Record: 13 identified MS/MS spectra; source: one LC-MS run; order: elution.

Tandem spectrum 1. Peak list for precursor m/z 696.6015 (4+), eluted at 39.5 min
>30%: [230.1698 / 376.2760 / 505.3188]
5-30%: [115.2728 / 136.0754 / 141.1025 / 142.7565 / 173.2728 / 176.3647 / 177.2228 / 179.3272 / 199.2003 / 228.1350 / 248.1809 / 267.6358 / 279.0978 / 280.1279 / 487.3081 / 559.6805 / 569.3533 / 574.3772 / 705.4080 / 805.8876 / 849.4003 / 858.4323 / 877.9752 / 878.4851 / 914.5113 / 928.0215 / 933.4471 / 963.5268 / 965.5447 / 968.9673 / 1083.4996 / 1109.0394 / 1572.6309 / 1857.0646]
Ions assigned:
ion	m/z
y1	376.2760
y2	505.3188
b13²⁺	805.8876
b14²⁺	849.4003
b16²⁺	933.4471
b17²⁺	968.9673
b19²⁺	1083.4996
y2-H2O	487.3081
int NI	228.1350
immonium Y	136.0754
tag ion	230.1698
Peptide matches:
1. [+229.1629]-YDSNVSGHSSFVTSPAADNIEK[+229.1629]: strong, 90%
Share of listed intensity explained: 48% | Bond coverage: 7 of 21

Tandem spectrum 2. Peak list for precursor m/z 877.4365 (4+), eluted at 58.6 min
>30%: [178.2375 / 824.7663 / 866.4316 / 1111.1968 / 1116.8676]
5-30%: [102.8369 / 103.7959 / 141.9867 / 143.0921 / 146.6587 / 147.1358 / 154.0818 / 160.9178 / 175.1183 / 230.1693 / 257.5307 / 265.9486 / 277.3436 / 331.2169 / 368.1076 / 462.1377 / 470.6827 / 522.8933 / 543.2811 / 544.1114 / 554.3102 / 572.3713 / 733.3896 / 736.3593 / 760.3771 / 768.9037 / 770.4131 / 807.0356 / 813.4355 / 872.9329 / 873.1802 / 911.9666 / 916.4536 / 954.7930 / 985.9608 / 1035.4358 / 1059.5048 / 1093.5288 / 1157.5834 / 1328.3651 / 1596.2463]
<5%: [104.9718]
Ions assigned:
ion	m/z
y1	175.1183
y8²⁺	554.3102
y12²⁺	733.3896
y13²⁺	768.9037
y16²⁺	911.9666
y18³⁺	770.4131
y19³⁺	824.7663
y21³⁺	916.4536
y22³⁺	954.7930
y24³⁺	1059.5048
b1	331.2169
b4	760.3771
b6	1035.4358
b12²⁺	985.9608
y3-NH3	572.3713
precursor-H2O⁴⁺	872.9329
precursor-NH3⁴⁺	873.1802
tag ion	230.1693
Peptide matches:
1. [+229.1629]-TWQDC[+57.0215]DYK[+229.1629]ESAQAATGEC[+57.0215]SATVGK[+229.1629]R: strong, 90%
Share of listed intensity explained: 44% | Bond coverage: 10 of 24

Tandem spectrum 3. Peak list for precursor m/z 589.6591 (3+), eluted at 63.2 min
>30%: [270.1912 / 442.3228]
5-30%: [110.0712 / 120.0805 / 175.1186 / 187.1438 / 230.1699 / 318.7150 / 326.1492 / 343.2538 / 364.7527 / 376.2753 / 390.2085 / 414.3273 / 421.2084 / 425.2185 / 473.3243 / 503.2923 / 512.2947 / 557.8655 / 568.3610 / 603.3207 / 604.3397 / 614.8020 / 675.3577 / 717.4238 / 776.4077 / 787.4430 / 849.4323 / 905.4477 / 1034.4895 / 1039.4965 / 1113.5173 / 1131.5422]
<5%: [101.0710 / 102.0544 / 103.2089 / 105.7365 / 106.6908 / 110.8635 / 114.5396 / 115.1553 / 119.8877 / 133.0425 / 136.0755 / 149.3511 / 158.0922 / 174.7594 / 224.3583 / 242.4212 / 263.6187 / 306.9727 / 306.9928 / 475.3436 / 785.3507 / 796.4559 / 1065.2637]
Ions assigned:
ion	m/z
y1	175.1186
y4	512.2947
y5	675.3577
y6	776.4077
y7	905.4477
y8	1034.4895
y9	1131.5422
y10²⁺	614.8020
b1	343.2538
b2	442.3228
y1-NH3	158.0922
a2	414.3273
int PPPE	421.2084
immonium E	102.0544
immonium H	110.0712
immonium Y	136.0755
tag ion	230.1699
Peptide matches:
1. [+229.1629]-LVPPPEETYSLHR: very strong, 99%
Share of listed intensity explained: 48% | Bond coverage: 10 of 12

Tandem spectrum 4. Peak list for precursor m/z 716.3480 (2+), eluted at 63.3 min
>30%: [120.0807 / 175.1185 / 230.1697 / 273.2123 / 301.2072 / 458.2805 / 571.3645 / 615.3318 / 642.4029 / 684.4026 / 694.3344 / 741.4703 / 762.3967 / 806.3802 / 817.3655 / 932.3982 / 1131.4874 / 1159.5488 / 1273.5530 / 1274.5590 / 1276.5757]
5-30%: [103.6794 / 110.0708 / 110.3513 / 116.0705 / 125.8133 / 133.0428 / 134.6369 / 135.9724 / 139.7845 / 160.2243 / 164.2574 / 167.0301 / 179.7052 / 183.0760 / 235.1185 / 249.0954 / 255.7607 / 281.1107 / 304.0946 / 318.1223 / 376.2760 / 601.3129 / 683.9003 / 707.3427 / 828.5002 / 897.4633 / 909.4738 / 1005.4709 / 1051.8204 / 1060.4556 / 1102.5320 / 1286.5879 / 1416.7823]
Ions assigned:
ion	m/z
y1	175.1185
y6	817.3655
y7	932.3982
y8	1060.4556
y9	1131.4874
b1	301.2072
b4	615.3318
b5	762.3967
b6	909.4738
y2-NH3	318.1223
a1	273.2123
precursor-H2O²⁺	707.3427
immonium F	120.0807
immonium C(cam)	133.0428
tag ion	230.1697
Peptide matches:
1. [+229.1629]-AAQDFFSTC[+57.0215]R: very strong, 99%
Share of listed intensity explained: 41% | Bond coverage: 7 of 9

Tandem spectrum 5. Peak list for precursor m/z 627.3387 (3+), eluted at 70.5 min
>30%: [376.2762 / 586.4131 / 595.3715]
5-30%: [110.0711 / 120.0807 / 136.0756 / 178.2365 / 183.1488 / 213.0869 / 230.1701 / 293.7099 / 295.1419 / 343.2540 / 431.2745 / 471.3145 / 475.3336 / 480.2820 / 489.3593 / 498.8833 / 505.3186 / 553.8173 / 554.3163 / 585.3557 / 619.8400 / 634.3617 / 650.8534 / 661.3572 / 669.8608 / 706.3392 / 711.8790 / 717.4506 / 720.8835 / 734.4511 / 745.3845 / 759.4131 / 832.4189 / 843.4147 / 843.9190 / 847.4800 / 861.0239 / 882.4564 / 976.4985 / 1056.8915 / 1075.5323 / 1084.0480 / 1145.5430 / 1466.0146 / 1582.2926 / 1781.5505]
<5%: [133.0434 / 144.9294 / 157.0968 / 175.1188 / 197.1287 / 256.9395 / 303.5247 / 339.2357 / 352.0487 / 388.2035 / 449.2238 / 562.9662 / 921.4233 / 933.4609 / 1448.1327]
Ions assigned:
ion	m/z
y1	376.2762
y2	489.3593
y3	586.4131
y3²⁺	293.7099
y4	717.4506
b3	471.3145
b4	585.3557
b5	745.3845
b6	832.4189
b7	933.4609
b9-H2O	1145.5430
immonium C(cam)	133.0434
tag ion	230.1701
Peptide matches:
1. [+229.1629]-AGLNC[+57.0215]STETMPIK[+229.1629]: very strong, 99%
Share of listed intensity explained: 30% | Bond coverage: 9 of 12

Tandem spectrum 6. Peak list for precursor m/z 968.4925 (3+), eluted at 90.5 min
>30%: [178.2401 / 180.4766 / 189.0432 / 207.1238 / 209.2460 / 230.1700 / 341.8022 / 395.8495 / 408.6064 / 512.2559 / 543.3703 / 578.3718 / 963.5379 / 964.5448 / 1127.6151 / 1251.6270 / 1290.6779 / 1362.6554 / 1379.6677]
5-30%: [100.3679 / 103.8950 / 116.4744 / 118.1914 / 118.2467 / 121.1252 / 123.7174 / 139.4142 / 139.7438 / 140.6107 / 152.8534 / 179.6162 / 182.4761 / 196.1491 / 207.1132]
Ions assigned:
ion	m/z
y3	578.3718
y7	964.5448
y8	1127.6151
y9	1290.6779
b3	543.3703
b6	963.5379
b8	1251.6270
b9-NH3	1362.6554
tag ion	230.1700
Peptide matches:
1. [+229.1629]-LISYQEC[+57.0215]QQPHYYGSEITTK[+229.1629]: strong, 90%
Share of listed intensity explained: 37% | Bond coverage: 7 of 19

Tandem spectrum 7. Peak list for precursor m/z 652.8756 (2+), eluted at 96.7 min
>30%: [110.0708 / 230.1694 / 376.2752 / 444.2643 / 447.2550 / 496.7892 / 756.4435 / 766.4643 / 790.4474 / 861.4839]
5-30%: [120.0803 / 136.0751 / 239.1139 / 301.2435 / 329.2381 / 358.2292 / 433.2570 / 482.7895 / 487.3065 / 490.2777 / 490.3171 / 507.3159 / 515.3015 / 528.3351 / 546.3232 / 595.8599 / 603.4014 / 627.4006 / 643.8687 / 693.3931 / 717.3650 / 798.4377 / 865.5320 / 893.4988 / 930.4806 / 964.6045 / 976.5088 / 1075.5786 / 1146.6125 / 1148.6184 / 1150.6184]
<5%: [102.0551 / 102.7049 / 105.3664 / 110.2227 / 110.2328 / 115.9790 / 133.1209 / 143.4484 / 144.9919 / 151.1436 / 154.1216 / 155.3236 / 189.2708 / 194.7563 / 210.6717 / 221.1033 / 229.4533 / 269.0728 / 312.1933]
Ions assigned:
ion	m/z
y1	376.2752
y2	507.3159
y3	693.3931
y4	790.4474
y5	861.4839
y6	976.5088
b1	329.2381
b2	444.2643
b3	515.3015
b5	798.4377
a1	301.2435
a3	487.3065
precursor-H2O²⁺	643.8687
tag ion	230.1694
Peptide matches:
1. [+229.1629]-VDAPWMK[+229.1629]: very strong, 99%
Share of listed intensity explained: 31% | Bond coverage: 6 of 6
Likely interfering peptide: [+229.1629]-QIGVEHVVVYINK[+229.1629], charge 3, m/z 652.73; its peaks: y2 490.3171, b3 528.3351, y3 603.4014, b4 627.4006, b5 756.4435, y4 766.4643, y5 865.5320, b6 893.4988, y6 964.6045

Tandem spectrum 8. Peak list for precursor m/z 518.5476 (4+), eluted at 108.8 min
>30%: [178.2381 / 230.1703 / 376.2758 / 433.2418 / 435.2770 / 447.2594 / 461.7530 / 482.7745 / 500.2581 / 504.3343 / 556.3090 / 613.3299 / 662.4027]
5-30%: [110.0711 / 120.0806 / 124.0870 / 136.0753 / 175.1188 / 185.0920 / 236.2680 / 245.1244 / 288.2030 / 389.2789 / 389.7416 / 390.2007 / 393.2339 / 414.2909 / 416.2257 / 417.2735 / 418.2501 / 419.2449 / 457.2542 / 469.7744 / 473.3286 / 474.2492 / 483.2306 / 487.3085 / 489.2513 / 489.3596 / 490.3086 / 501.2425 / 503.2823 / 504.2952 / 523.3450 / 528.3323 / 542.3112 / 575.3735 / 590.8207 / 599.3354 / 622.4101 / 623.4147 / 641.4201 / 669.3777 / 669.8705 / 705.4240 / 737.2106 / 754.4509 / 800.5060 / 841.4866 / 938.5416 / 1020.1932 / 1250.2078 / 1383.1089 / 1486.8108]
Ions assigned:
ion	m/z
y1	376.2758
y2	504.3343
y3	575.3735
y4	662.4027
b3	528.3323
b4	641.4201
b5²⁺	389.7416
b6²⁺	447.2594
b7²⁺	482.7745
b8²⁺	556.3090
b9²⁺	613.3299
b10²⁺	669.8705
y2-NH3	487.3085
b4-H2O	623.4147
immonium H	110.0711
immonium F	120.0806
tag ion	230.1703
Peptide matches:
1. [+229.1629]-AQVIHDAFNLASAQK[+229.1629]: very strong, 99%
Share of listed intensity explained: 42% | Bond coverage: 12 of 14

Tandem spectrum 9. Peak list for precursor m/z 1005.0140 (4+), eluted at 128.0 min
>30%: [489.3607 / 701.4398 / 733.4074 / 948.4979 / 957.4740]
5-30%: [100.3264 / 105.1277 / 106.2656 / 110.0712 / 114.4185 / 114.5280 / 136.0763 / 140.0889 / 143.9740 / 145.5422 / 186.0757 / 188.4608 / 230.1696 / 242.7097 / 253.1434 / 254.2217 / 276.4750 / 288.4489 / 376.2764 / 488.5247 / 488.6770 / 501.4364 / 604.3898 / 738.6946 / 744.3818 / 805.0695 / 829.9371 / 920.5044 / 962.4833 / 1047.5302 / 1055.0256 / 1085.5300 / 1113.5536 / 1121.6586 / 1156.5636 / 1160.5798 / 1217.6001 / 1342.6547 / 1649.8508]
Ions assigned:
ion	m/z
y1	376.2764
y2	489.3607
y3	604.3898
y4	701.4398
y7	1113.5536
y10²⁺	744.3818
y14²⁺	962.4833
y16²⁺	1055.0256
b4	733.4074
b7	948.4979
b9	1160.5798
b10	1217.6001
a7	920.5044
immonium H	110.0712
tag ion	230.1696
Peptide matches:
1. [+229.1629]-LFQDSGAPDGTLNIIHGQHEAVNFIC[+57.0215]DHPDIK[+229.1629]: strong, 90%
Share of listed intensity explained: 55% | Bond coverage: 12 of 31

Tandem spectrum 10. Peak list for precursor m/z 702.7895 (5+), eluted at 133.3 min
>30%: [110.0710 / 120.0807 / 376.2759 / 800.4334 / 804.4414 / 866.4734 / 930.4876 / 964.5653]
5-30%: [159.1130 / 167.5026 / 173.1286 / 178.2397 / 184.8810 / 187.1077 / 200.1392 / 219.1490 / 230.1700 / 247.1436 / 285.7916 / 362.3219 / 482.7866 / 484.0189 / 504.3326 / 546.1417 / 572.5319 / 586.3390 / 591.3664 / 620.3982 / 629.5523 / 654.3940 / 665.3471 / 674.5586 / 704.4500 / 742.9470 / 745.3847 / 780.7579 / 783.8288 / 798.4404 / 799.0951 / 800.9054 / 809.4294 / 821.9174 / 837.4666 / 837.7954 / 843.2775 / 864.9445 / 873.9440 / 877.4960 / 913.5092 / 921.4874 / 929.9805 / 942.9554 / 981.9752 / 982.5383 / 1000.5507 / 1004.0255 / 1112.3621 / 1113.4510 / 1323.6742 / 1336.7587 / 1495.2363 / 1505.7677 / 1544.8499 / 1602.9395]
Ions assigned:
ion	m/z
y1	376.2759
y2	504.3326
y3	591.3664
y4	704.4500
y6	964.5653
y6²⁺	482.7866
y10²⁺	745.3847
y18³⁺	780.7579
y19³⁺	804.4414
y20³⁺	837.4666
y21³⁺	866.4734
b3	586.3390
b5	800.4334
b7	1000.5507
y11-NH3²⁺	800.9054
b7-H2O	982.5383
int SV-CO	159.1130
int SV	187.1077
immonium H	110.0710
tag ion	230.1700
y20³⁺ isotope	837.7954
Peptide matches:
1. [+229.1629]-QIDDVLSVASVRPAVLQVEC[+57.0215]HPYLSQK[+229.1629]: very strong, 99%
Share of listed intensity explained: 51% | Bond coverage: 12 of 26

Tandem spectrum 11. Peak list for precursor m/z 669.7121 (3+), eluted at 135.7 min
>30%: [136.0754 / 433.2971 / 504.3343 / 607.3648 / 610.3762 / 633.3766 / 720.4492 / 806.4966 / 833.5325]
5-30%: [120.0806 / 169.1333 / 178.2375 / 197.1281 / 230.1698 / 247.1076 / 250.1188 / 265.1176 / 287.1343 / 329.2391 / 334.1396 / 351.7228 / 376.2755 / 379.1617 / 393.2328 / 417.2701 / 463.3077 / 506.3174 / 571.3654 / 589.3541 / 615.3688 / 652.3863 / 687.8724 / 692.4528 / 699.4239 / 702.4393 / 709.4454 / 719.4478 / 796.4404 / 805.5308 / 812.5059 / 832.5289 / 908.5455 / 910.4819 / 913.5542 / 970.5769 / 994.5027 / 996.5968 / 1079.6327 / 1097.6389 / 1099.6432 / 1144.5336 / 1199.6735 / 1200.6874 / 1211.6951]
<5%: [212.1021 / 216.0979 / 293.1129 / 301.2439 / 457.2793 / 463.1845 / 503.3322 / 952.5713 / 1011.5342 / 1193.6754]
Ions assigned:
ion	m/z
y1	376.2755
y2	433.2971
y3	504.3343
y4	633.3766
y5	796.4404
y6	910.4819
y7	1011.5342
b1	393.2328
b2	506.3174
b3	607.3648
b4	720.4492
b5	833.5325
b6	996.5968
b7	1097.6389
b8	1211.6951
y4-H2O	615.3688
y7-NH3	994.5027
b3-H2O	589.3541
b4-H2O	702.4393
b7-H2O	1079.6327
b8-H2O	1193.6754
a4	692.4528
int TN	216.0979
int YT-H2O	247.1076
int YT	265.1176
int YE	293.1129
int YTN	379.1617
immonium Y	136.0754
tag ion	230.1698
Peptide matches:
1. [+229.1629]-YITLIYTNYEAGK[+229.1629]: very strong, 99%
Share of listed intensity explained: 67% | Bond coverage: 12 of 12
Likely interfering peptide: [+229.1629]-VLEQLTGQTPVFSK[+229.1629], charge 3, m/z 669.06; its peaks: y2 463.3077, b3 571.3654, y3 610.3762, b4 699.4239, y4 709.4454, y5 806.4966, b5 812.5059, b6 913.5542, b7 970.5769

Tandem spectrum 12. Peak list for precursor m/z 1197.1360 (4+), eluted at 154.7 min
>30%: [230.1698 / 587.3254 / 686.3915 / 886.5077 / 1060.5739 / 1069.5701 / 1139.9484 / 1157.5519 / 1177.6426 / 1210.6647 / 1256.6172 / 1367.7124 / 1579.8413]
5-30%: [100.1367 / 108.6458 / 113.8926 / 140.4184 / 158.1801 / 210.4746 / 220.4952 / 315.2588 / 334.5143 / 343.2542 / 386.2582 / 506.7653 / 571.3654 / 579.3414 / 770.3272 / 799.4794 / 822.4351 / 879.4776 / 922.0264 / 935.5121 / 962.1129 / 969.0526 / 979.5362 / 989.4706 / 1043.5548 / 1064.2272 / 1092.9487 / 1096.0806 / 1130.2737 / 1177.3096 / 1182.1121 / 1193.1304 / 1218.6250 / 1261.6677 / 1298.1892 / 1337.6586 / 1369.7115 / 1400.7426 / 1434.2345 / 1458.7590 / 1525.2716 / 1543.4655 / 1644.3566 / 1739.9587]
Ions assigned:
ion	m/z
y5	587.3254
y9	989.4706
y11	1157.5519
y12	1256.6172
y13	1369.7115
y15	1579.8413
y16²⁺	969.0526
y22²⁺	1298.1892
y25²⁺	1458.7590
b1	343.2542
b3	571.3654
b4	686.3915
b5	799.4794
b6	886.5077
b12²⁺	822.4351
b14²⁺	935.5121
b17²⁺	1096.0806
b19²⁺	1182.1121
b24³⁺	1069.5701
b27³⁺	1177.3096
b16-H2O²⁺	1043.5548
a1	315.2588
tag ion	230.1698
Peptide matches:
1. [+229.1629]-ILDDLSPRDQFNLISFSGDATQWK[+229.1629]PLLVPASAEDVNQAR: strong, 90%
Share of listed intensity explained: 55% | Bond coverage: 16 of 38

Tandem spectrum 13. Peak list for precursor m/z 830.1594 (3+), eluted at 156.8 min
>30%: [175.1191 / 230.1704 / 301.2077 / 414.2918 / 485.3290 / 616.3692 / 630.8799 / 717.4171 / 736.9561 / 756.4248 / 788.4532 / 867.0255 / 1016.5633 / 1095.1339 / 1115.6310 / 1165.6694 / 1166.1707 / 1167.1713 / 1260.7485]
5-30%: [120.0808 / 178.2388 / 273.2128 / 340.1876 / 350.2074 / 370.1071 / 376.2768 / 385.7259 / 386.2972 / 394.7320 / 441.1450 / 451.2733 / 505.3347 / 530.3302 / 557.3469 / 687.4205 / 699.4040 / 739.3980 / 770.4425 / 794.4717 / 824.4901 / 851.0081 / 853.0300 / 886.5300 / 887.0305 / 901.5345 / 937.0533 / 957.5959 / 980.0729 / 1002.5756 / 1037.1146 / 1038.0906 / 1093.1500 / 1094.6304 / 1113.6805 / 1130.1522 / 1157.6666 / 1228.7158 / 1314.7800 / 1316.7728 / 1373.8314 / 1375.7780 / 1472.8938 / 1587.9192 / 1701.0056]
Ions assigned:
ion	m/z
y1	175.1191
y4	530.3302
y6	756.4248
y7	1113.6805
y7²⁺	557.3469
y8	1260.7485
y8²⁺	630.8799
y9	1373.8314
y9²⁺	687.4205
y10	1472.8938
y10²⁺	736.9561
y11	1587.9192
y11²⁺	794.4717
y12	1701.0056
y12²⁺	851.0081
y13²⁺	886.5300
y14²⁺	937.0533
y15²⁺	1002.5756
y16²⁺	1038.0906
y17²⁺	1094.6304
b1	301.2077
b2	414.2918
b3	485.3290
b4	616.3692
b5	717.4171
b6	788.4532
b7	901.5345
b8	1016.5633
b9	1115.6310
b10	1228.7158
b11	1375.7780
b12²⁺	867.0255
b14²⁺	980.0729
b16²⁺	1093.1500
b17²⁺	1157.6666
y6-NH3	739.3980
b5-H2O	699.4040
b6-H2O	770.4425
a1	273.2128
a2	386.2972
precursor-NH3³⁺	824.4901
int PEL	340.1876
int FK[+229.1629]	505.3347
immonium F	120.0808
tag ion	230.1704
y13²⁺ isotope	887.0305
Peptide matches:
1. [+229.1629]-ALAMTALDVIFK[+229.1629]PELLER: very strong, 99%
Share of listed intensity explained: 78% | Bond coverage: 15 of 17

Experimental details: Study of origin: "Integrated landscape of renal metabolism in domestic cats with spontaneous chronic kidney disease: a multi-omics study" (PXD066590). The specimen is from Felis catus. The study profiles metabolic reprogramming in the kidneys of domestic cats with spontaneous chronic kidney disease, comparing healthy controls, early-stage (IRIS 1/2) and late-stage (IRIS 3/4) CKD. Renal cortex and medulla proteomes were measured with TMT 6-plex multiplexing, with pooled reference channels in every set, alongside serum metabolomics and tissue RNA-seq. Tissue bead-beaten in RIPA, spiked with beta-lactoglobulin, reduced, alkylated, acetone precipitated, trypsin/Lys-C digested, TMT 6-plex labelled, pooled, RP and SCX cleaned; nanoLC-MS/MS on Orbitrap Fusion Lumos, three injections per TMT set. Sample conditions: material: kidney medulla. Proteins were digested with trypsin. The instrument in this experiment was Orbitrap Fusion Lumos.